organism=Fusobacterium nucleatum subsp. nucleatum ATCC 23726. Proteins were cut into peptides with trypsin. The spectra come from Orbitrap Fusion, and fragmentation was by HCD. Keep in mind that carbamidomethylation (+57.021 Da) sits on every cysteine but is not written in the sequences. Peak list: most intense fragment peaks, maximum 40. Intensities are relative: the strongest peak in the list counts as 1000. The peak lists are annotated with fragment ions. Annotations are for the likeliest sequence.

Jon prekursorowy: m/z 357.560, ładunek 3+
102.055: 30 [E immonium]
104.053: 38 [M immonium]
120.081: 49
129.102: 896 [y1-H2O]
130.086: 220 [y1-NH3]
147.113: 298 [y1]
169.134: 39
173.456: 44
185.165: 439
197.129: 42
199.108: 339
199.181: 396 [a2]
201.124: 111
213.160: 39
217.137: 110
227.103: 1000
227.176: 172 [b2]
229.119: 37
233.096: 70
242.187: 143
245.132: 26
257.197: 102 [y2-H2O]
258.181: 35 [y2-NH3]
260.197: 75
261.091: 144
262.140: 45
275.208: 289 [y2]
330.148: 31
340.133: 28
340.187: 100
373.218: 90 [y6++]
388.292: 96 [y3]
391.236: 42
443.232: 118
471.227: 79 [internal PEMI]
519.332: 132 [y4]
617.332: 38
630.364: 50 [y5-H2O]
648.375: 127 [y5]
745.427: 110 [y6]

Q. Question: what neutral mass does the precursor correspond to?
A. First m/z − 1.00728, then × 3: 1069.658 Da.

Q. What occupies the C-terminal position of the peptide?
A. Residue: lysine (K).

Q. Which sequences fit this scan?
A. ILVPEMIKK (firm, 99%)

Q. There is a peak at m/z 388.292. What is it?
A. m/z 388.292 represents y3, namely the last 3 residues (IKK), charge 1+.

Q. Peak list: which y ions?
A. y1, y2, y3, y4, y5 and y6.

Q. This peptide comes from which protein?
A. TRAP transporter, DctM subunit (HMPREF0397_0436, D5RB51), residues 122 to 130.

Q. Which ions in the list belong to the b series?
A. b2.